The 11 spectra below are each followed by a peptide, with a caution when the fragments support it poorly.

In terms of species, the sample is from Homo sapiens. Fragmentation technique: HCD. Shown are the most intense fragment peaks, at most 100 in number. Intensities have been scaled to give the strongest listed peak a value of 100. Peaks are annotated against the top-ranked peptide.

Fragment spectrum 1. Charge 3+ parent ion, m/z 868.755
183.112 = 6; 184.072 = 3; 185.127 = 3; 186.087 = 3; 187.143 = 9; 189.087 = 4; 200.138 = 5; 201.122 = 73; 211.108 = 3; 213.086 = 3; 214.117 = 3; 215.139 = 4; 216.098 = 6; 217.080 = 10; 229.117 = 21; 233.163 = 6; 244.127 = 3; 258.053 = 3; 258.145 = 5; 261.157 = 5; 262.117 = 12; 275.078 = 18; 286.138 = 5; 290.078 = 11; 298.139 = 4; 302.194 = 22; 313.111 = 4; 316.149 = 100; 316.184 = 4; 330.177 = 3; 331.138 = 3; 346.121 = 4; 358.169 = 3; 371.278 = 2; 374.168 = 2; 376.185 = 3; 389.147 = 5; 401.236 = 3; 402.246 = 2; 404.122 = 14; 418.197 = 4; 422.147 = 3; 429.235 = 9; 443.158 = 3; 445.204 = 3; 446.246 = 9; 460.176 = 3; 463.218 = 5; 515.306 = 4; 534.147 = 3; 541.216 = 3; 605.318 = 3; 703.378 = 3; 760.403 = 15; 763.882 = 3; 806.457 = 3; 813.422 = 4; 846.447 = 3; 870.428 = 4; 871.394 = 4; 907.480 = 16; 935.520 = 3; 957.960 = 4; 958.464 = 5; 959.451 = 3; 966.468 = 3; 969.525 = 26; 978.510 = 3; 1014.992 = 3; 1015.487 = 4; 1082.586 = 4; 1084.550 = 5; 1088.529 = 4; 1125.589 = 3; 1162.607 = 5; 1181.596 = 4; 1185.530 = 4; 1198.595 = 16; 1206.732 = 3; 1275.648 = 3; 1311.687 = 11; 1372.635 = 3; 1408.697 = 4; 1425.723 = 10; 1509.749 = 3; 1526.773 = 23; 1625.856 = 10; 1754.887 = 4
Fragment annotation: y7 (806.457), y8 (969.525), y9 (1084.550), y10 (1198.595), y11 (1311.687), y12 (1425.723), y13 (1526.773), y13++ (763.882), y14 (1625.856), y14++ (813.422), y15 (1754.887), y16++ (957.960), y17++ (1014.992), y18++ (1088.529), b2 (201.122), b3 (316.149), b4 (429.235), y12-NH3 (1408.697), y13-NH3 (1509.749), b2-H2O (183.112), b3-H2O (298.139), y16++ isotope (958.464), y17++ isotope (1015.487)
Hits: {"SLDLFNC[Carbamidomethyl]EVTNLNDYGENVFKL": "90%"}
Bonds covered: 14 of 21; Protein: Putative uncharacterized protein ANP32CP (ANP32CP, O43423)

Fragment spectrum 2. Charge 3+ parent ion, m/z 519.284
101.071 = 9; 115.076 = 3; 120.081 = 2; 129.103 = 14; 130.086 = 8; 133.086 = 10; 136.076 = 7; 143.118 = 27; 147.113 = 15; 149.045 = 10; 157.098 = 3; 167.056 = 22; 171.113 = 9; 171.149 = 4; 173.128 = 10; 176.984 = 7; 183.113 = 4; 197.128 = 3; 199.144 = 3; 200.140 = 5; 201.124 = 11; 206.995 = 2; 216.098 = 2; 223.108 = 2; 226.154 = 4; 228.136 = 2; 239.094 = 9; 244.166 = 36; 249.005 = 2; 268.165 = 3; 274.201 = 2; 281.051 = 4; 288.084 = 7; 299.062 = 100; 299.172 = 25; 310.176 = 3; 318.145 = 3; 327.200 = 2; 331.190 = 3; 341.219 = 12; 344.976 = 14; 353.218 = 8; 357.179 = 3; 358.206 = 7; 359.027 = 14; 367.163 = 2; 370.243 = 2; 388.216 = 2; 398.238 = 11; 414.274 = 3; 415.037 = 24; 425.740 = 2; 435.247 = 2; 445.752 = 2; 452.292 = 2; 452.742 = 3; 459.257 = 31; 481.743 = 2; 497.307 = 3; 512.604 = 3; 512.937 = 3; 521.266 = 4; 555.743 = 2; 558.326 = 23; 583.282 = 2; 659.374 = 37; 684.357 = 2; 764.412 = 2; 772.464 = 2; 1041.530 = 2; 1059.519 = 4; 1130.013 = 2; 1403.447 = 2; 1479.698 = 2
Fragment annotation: y1 (147.113), y2 (244.166), y3 (358.206), y4 (459.257), y5 (558.326), y6 (659.374), y7 (772.464), b2 (171.113), b3 (299.172), b4 (398.238), b5 (497.307), y1-H2O (129.103), y1-NH3 (130.086), y2-H2O (226.154), y10-H2O (1041.530), y10-H2O++ (521.266), y13-H2O++ (684.357), a2 (143.118), a4 (370.243), internal-GDD (288.084), internal-QVV (327.200), internal-IQV (341.219), immonium Q (101.071)
Hits: {"GIQVVGDDLTVTNPK": "99%"}
Bonds covered: 11 of 14; Protein: Alpha-enolase (ENO1, P06733)

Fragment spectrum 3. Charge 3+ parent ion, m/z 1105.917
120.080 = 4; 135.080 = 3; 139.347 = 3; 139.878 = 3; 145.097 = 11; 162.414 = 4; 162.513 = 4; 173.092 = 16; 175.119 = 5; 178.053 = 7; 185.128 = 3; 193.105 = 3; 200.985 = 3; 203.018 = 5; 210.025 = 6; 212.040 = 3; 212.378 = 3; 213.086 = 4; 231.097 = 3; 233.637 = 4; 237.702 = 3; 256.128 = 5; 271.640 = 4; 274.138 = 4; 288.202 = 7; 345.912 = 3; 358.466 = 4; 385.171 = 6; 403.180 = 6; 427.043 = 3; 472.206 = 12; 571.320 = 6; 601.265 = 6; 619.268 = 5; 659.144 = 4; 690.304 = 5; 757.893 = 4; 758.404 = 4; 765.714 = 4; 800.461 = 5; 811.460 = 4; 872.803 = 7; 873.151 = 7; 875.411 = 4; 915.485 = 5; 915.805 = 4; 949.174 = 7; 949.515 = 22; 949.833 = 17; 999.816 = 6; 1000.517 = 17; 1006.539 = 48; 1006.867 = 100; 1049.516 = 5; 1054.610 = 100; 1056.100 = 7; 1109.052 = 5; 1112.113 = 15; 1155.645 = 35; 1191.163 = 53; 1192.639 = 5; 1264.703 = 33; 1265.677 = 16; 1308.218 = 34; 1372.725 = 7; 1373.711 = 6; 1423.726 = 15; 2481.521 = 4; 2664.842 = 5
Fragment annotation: y1 (175.119), y2 (288.202), y5 (571.320), y7 (800.461), y8 (915.485), y15++ (811.460), y19++ (1054.610), y20++ (1112.113), y21++ (1155.645), y22++ (1191.163), y23++ (1264.703), y24++ (1308.218), y25++ (1372.725), y28+++ (1006.539), b22-NH3++ (1192.639), internal-TA-CO (145.097), internal-TA (173.092), internal-AL (185.128), internal-DP (213.086), internal-TE (231.097), internal-TAT-H2O (256.128), internal-TAT (274.138), internal-TATE (403.180), immonium F (120.080), y28+++ isotope (1006.867)
Hits: {"[Carbamyl]-VRTATESFASDPILYRPVAVALDTKGPEIR": "90%"}
Bonds covered: 14 of 29; Protein: Pyruvate kinase PKM (PKM, P14618)

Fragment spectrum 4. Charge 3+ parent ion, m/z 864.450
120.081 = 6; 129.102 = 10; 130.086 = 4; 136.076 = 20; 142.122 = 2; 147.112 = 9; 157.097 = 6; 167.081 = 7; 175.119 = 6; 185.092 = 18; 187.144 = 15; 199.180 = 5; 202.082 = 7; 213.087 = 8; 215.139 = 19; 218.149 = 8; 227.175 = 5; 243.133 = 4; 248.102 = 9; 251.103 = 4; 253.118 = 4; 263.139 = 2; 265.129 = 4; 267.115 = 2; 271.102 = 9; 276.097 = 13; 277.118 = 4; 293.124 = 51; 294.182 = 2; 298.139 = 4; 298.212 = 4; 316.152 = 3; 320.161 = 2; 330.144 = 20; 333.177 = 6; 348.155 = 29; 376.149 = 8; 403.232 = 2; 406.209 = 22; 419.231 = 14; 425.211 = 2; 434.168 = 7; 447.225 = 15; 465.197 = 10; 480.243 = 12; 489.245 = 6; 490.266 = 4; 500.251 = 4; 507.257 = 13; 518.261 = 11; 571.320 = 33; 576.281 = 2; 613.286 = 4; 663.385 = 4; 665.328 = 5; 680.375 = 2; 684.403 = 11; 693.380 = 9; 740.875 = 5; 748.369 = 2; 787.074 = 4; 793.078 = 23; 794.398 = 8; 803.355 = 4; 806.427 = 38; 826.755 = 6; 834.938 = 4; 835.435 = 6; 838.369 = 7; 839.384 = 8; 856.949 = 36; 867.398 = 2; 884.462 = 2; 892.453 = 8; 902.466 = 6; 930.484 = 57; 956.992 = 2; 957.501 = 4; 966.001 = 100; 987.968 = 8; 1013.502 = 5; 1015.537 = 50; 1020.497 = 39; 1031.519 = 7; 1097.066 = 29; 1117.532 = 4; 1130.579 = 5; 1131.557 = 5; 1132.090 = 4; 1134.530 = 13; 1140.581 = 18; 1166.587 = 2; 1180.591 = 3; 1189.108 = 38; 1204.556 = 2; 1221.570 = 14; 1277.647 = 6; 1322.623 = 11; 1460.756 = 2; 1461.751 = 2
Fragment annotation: y9 (930.484), y13++ (693.380), y15++ (806.427), y16++ (856.949), y18++ (966.001), y19++ (1015.537), y20++ (1097.066), y21++ (1140.581), y22++ (1189.108), y22+++ (793.078), y23+++ (826.755), b2 (215.139), b22++ (1166.587), y2-NH3 (243.133), y18-H2O++ (956.992), y18-NH3++ (957.501), y21-H2O++ (1131.557), y22-NH3++ (1180.591), b3-H2O (294.182), a2 (187.144), internal-PS-CO (157.097), internal-PS-H2O (167.081), internal-PS (185.092), internal-LI-CO (199.180), internal-LI (227.175), internal-SY (251.103), internal-YV (263.139), internal-AFT (320.161), internal-PSY-H2O (330.144), internal-PSY (348.155), internal-VAFT (419.231), internal-PSYV (447.225), internal-PSYVA (518.261), internal-PSYVAF (665.328), immonium F (120.081), immonium Y (136.076)
Hits: {"ITPSYVAFTPEGERLIGDAAKN[Deamidated]QL": "60%", "ITPSYVAFTPEGERLIGDAAKNQ[Deamidated]L": "30%"}
Localization is not certain.
Protein: Endoplasmic reticulum chaperone BiP (HSPA5, P11021)

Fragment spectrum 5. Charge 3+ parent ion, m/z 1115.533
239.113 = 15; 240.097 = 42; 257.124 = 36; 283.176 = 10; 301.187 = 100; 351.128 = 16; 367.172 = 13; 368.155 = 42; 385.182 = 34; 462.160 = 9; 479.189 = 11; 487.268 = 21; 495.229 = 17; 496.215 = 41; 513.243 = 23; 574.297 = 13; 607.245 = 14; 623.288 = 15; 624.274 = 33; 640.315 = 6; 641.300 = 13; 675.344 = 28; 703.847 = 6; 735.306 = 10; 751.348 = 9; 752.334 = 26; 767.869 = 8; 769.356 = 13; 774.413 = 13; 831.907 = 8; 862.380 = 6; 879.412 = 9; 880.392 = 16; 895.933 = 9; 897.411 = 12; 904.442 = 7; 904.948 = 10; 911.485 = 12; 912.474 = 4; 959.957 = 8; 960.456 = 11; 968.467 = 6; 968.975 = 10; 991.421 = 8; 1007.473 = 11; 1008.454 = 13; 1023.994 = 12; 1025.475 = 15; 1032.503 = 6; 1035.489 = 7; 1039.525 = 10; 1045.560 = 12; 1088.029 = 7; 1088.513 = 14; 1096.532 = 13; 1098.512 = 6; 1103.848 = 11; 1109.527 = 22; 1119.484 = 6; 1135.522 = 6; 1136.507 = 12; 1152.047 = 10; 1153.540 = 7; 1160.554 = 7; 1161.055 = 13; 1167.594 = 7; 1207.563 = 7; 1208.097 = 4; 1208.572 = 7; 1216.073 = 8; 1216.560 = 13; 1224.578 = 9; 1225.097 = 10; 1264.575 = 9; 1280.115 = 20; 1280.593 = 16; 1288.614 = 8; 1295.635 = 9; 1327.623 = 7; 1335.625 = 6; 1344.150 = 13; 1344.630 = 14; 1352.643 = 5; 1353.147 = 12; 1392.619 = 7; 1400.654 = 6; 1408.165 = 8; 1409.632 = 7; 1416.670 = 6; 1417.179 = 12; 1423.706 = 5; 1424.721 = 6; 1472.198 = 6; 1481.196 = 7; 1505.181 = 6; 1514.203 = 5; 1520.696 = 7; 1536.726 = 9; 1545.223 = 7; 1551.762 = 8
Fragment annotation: y9 (1039.525), y10 (1167.594), y11 (1295.635), y12 (1423.706), y13 (1551.762), y15++ (904.442), y16++ (968.467), y17++ (1032.503), y18++ (1096.532), y19++ (1160.554), y20++ (1224.578), y21++ (1288.614), y22++ (1352.643), y23++ (1416.670), b2 (257.124), b3 (385.182), b4 (513.243), b5 (641.300), b6 (769.356), b7 (897.411), b8 (1025.475), b9 (1153.540), b11 (1409.632), y12-NH3++ (703.847), y13-NH3++ (767.869), y14-NH3++ (831.907), y15-NH3++ (895.933), y16-NH3++ (959.957), y17-NH3++ (1023.994), y18-NH3++ (1088.029), y19-NH3++ (1152.047), y20-NH3++ (1216.073), y21-NH3++ (1280.115), y22-NH3++ (1344.150), y23-NH3++ (1408.165), y24-NH3++ (1472.198), b2-H2O (239.113), b2-NH3 (240.097), b3-H2O (367.172), b3-NH3 (368.155), b4-H2O (495.229), b4-NH3 (496.215), b5-H2O (623.288), b5-NH3 (624.274), b6-H2O (751.348), b6-NH3 (752.334), b7-H2O (879.412), b7-NH3 (880.392), b8-H2O (1007.473), b8-NH3 (1008.454), b9-H2O (1135.522), b9-NH3 (1136.507), b10-NH3 (1264.575), b11-NH3 (1392.619), b12-NH3 (1520.696), prec-H2O+++ (1109.527), internal-PGK (283.176), y15++ isotope (904.948), y16-NH3++ isotope (960.456), y16++ isotope (968.975), y19++ isotope (1161.055), y22++ isotope (1353.147), y23++ isotope (1417.179), y12 isotope (1424.721)
Hits: {"QQQQQQQQQQQQQQQQQQHVTSWPGKQ": "99%"}
Bonds covered: 16 of 26; Protein: Vascular endothelial zinc finger 1 (VEZF1, Q14119)

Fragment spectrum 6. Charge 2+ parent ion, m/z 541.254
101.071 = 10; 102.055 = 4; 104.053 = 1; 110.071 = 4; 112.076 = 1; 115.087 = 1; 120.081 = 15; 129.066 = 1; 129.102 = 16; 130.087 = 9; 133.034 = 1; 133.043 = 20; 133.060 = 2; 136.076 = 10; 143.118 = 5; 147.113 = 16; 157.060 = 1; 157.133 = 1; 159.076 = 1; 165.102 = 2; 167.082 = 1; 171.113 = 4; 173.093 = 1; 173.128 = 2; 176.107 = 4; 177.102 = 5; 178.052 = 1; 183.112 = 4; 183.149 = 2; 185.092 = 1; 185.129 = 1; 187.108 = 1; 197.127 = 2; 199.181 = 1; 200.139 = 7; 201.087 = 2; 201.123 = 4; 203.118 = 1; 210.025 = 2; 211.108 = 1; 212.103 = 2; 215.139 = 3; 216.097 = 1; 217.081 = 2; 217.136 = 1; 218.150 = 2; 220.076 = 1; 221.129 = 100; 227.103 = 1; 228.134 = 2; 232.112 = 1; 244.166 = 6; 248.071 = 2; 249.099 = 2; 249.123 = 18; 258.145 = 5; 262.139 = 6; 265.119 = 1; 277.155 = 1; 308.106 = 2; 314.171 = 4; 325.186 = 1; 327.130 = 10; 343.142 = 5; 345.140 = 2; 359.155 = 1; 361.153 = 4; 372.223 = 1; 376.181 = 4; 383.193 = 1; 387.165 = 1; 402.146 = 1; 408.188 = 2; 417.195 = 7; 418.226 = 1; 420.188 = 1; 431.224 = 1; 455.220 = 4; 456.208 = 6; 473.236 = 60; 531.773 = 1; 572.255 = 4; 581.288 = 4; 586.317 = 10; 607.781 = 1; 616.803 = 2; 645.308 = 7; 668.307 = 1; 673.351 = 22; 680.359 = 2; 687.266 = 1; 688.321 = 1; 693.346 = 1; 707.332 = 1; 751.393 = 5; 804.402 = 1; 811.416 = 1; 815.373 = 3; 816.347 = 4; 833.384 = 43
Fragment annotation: y1 (147.113), y2 (262.139), y3 (376.181), y4 (473.236), y5 (586.317), y6 (673.351), y7 (833.384), y7++ (417.195), b2 (249.123), y1-H2O (129.102), y1-NH3 (130.087), y3-NH3 (359.155), y4-H2O (455.220), y4-NH3 (456.208), y7-H2O (815.373), y7-NH3 (816.347), y7-H2O++ (408.188), b6-H2O (688.321), a2 (221.129), internal-SL-CO (173.128), internal-SL-H2O (183.112), internal-SL (201.123), internal-PN (212.103), internal-C[Carbamidomethyl]S-CO (220.076), internal-C[Carbamidomethyl]S (248.071), internal-FC[Carbamidomethyl] (308.106), internal-LPN (325.186), internal-PND (327.130), internal-C[Carbamidomethyl]SL-H2O (343.142), internal-C[Carbamidomethyl]SL (361.153), immonium F (120.081), immonium C(cam) (133.043)
Hits: {"TFC[Carbamidomethyl]SLPNDK": "99%"}
Bonds covered: 7 of 8; Protein: WAP four-disulfide core domain protein 2 (WFDC2, Q14508)

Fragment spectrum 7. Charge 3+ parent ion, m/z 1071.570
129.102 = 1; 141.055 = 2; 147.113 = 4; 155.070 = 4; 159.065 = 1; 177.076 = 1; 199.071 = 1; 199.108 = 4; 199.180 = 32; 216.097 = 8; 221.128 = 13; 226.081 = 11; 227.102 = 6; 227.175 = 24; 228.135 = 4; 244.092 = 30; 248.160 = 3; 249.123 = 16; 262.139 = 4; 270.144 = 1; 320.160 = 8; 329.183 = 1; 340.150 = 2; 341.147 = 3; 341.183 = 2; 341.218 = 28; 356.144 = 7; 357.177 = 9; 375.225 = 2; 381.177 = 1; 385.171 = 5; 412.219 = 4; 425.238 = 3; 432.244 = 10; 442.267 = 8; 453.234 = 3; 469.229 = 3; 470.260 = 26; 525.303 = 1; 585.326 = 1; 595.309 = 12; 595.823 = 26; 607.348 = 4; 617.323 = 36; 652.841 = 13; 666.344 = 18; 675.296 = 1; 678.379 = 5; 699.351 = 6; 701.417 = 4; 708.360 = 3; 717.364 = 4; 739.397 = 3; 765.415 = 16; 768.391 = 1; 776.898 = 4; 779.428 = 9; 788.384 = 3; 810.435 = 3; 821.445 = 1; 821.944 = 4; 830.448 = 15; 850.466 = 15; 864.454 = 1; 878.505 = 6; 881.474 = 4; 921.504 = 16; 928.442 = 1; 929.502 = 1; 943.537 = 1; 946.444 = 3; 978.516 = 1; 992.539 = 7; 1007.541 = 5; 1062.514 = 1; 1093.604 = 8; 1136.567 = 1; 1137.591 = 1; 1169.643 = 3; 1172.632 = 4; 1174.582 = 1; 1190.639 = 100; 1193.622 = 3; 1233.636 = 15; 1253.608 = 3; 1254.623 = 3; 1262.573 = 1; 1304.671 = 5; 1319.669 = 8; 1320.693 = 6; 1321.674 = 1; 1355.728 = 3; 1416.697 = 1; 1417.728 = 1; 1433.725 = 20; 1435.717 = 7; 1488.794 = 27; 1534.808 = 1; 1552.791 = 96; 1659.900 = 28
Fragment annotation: y1 (147.113), y2 (262.139), y3 (375.225), y4 (432.244), y5 (595.309), y6 (666.344), y7 (779.428), y8 (850.466), y9 (921.504), y10 (992.539), y12 (1190.639), y12++ (595.823), y14 (1433.725), y14++ (717.364), b2 (216.097), y1-H2O (129.102), y12-H2O (1172.632), y14-NH3 (1416.697), y14-H2O++ (708.360), internal-DAG (244.092), internal-PTA (270.144), internal-QIS (329.183), internal-NEP (341.147), internal-PTAA (341.183), internal-INE (357.177), internal-PTAAA (412.219), internal-PTAAAL (525.303)
Hits: {"[Carbamyl]-ATKDAGQISGLNVLRVINEPTAAALAYGLDK": "95%"}
Bonds covered: 13 of 30; Protein: Stress-70 protein, mitochondrial (HSPA9, P38646)

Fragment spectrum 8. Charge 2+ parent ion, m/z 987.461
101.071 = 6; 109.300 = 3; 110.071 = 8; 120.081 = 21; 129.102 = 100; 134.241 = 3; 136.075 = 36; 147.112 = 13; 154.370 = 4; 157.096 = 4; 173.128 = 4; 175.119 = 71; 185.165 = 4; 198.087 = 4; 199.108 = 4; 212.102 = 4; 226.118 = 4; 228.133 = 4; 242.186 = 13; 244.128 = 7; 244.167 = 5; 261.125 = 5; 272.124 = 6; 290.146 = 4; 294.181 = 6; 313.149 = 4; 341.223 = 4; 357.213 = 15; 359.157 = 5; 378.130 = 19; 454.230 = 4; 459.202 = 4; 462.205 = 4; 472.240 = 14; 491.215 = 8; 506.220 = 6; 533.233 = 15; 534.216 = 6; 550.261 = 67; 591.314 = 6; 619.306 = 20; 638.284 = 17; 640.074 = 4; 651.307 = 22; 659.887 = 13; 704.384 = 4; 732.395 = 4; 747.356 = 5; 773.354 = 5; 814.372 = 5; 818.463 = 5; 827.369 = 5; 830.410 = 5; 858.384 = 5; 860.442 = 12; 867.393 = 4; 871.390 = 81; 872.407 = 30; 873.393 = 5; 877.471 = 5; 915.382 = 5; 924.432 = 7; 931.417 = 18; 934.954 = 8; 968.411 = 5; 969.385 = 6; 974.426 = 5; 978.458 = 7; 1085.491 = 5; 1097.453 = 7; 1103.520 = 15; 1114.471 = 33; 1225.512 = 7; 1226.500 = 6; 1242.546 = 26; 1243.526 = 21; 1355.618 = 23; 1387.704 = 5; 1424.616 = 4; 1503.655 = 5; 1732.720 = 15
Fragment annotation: y1 (175.119), y2 (290.146), y4 (550.261), y5 (651.307), y6 (814.372), y7 (871.390), y9 (1114.471), y10 (1242.546), y11 (1355.618), y14 (1732.720), b2 (242.186), b3 (357.213), b4 (472.240), b5 (619.306), b6 (732.395), b7 (860.442), y4-NH3 (533.233), y8-H2O (968.411), y8-NH3 (969.385), y9-NH3 (1097.453), y10-NH3 (1225.512), b4-H2O (454.230), a5 (591.314), prec-H2O++ (978.458), internal-TP (199.108), internal-KD (244.128), internal-PY (261.125), internal-KDD (359.157), internal-DDF (378.130), internal-DDFL (491.215), internal-KDDF (506.220), immonium Q (101.071), immonium F (120.081), immonium Y (136.075)
Hits: {"IKDDFLQQN[Deamidated]GYTPYDR": "98%"}
Bonds covered: 12 of 15; Protein: V-type proton ATPase catalytic subunit A (ATP6V1A, P38606)

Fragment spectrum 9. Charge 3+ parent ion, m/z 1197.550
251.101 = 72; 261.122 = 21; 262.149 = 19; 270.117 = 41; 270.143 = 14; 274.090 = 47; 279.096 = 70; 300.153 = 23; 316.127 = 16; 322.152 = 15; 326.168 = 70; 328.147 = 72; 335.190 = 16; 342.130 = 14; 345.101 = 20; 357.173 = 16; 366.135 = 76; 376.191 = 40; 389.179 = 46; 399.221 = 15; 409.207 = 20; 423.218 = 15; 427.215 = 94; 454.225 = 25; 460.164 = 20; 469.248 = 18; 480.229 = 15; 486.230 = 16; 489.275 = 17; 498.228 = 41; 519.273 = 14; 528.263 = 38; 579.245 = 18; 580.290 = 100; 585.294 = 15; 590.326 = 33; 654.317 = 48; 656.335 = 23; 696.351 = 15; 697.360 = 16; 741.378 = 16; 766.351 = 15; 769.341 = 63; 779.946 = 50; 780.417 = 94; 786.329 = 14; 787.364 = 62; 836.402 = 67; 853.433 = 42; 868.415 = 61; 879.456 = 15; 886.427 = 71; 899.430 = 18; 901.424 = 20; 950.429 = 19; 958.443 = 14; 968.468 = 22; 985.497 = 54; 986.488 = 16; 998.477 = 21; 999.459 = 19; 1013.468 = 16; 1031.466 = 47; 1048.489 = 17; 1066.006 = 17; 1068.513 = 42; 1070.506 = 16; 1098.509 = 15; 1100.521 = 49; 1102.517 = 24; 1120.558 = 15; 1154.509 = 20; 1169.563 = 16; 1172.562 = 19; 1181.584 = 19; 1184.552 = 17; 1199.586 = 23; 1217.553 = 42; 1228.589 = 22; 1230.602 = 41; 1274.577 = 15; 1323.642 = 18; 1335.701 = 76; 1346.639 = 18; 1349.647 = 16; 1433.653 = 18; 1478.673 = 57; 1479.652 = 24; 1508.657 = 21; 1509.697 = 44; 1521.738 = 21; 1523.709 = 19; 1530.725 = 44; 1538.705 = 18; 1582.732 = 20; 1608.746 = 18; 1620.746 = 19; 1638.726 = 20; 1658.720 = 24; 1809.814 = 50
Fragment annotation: y2 (270.117), y4 (498.228), y6 (654.317), y7 (769.341), y8 (868.415), y9 (1031.466), y10 (1217.553), y12 (1478.673), b3 (328.147), b4 (427.215), b5 (528.263), b7 (787.364), b8 (886.427), b9 (985.497), b10 (1100.521), b11 (1199.586), y9-H2O (1013.468), b4-H2O (409.207), b11-H2O (1181.584), a3 (300.153), a4 (399.221), internal-PEV (326.168), internal-EDP (342.130), internal-EVQ (357.173), internal-PEVQ (454.225), internal-SQED (460.164)
Hits: {"TPEVTC[Carbamidomethyl]VVVDVSQEDPEVQFNWYVDGVEVHN as its M+1 isotope": "50%", "TPEVTC[Carbamidomethyl]VVVDVSQEDPEVQFN[Deamidated]WYVDGVEVHN": "15%", "TPEVTC[Carbamidomethyl]VVVDVSQEDPEVQ[Deamidated]FNWYVDGVEVHN": "15%", "TPEVTC[Carbamidomethyl]VVVDVSQ[Deamidated]EDPEVQFNWYVDGVEVHN": "10%"}
Protein: Immunoglobulin heavy constant gamma 4 (IGHG4, P01861)

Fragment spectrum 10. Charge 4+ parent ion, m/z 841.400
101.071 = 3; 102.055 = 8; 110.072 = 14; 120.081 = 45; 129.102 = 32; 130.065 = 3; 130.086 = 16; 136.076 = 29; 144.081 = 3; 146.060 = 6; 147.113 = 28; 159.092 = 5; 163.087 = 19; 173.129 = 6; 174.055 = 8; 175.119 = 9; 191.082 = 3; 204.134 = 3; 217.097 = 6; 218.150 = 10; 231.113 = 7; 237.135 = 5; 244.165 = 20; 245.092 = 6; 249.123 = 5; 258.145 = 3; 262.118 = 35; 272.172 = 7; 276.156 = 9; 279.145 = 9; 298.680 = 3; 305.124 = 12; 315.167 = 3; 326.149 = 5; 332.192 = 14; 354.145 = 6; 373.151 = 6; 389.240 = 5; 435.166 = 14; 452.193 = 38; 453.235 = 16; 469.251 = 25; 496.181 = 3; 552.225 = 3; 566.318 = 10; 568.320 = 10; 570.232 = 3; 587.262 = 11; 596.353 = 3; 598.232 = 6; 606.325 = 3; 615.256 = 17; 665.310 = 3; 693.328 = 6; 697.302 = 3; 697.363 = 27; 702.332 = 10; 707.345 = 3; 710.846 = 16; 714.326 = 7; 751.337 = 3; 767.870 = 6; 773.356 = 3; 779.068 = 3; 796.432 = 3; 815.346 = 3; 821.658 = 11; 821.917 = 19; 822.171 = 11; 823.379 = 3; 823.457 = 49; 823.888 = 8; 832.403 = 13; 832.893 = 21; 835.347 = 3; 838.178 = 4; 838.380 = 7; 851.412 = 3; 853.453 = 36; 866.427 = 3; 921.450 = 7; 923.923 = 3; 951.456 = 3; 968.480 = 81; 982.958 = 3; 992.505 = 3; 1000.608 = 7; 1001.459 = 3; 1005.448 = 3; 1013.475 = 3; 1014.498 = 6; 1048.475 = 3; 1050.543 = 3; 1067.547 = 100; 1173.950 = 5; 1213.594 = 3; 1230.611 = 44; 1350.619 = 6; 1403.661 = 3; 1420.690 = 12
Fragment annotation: y1 (147.113), y2 (218.150), y3 (332.192), y4 (469.251), y5 (568.320), y6 (697.363), y7 (796.432), y8 (853.453), y9 (968.480), y10 (1067.547), y11 (1230.611), y1-H2O (129.102), y1-NH3 (130.086), y3-NH3 (315.167), y9-NH3 (951.456), y11-NH3 (1213.594), internal-VH (237.135), internal-FN (262.118), immonium Q (101.071), immonium E (102.055), immonium H (110.072), immonium F (120.081), immonium Y (136.076), immonium W (159.092)
Hits: {"TC[Carbamidomethyl]VVVDVSQEDPEVQFNWYVDGVEVHNAK": "90%"}
Bonds covered: 11 of 28; Protein: Immunoglobulin heavy constant gamma 4 (IGHG4, P01861)

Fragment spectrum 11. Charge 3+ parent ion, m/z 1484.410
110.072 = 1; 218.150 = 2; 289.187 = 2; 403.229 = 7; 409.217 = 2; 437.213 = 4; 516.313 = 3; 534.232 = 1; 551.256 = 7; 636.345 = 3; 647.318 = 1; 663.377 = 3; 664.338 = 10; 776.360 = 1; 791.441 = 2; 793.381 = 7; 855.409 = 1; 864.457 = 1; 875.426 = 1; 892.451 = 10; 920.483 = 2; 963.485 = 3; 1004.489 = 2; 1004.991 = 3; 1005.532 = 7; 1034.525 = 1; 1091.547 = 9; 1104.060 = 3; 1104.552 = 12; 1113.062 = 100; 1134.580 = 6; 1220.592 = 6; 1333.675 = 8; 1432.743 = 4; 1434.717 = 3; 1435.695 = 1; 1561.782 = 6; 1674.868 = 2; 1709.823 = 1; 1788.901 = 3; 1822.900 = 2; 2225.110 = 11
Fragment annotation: y2 (218.150), y3 (289.187), y4 (403.229), y5 (516.313), y6 (663.377), y7 (791.441), y8 (920.483), y9 (1034.525), y10 (1091.547), y11 (1220.592), y12 (1333.675), y13 (1432.743), y14 (1561.782), y15 (1674.868), y16 (1788.901), y17++ (963.485), y20 (2225.110), y20++ (1113.062), y20-H2O++ (1104.060), y20-NH3++ (1104.552), internal-LGEH (437.213), immonium H (110.072)
Hits: {"[Acetyl]-EQWVVSAGHC[Carbamidomethyl]YKSRIQVRLGEHNIEVLEGNEQFINAAK": "90%"}
Bonds covered: 17 of 37